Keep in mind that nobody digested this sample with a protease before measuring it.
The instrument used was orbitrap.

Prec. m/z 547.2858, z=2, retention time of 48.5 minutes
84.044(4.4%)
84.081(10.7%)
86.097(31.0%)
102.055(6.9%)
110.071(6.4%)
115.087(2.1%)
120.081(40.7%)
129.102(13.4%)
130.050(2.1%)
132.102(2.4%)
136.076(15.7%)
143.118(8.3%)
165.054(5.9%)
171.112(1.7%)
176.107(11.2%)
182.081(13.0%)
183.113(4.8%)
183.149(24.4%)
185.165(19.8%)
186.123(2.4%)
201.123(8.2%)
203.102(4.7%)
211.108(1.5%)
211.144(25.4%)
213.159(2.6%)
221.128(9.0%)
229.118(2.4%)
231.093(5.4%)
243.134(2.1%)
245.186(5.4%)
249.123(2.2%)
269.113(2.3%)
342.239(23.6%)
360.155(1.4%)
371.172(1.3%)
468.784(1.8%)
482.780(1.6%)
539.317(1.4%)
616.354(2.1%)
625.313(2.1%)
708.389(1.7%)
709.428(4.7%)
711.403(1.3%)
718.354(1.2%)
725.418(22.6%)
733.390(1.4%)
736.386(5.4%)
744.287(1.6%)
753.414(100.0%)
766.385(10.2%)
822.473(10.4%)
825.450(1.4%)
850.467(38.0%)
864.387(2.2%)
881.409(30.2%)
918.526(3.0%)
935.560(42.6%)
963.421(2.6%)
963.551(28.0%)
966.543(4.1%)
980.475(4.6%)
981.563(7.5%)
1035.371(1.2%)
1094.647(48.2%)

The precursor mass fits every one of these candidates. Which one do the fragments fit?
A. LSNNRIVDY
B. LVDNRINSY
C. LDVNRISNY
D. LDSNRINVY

Selected: B, LVDNRINSY. Tally of matched b and y ions: 3 for A, 8 for B, 5 for C and 3 for D.

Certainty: confident
Peak assignments: 182.081 -> y1, 269.113 -> y2, 766.385 -> y6, 881.409 -> y7, 980.475 -> y8, 213.159 -> b2, 711.403 -> b6, 825.450 -> b7, 864.387 -> y7-NH3, 185.165 -> a2, 86.097 -> L/I immonium, 136.076 -> Y immonium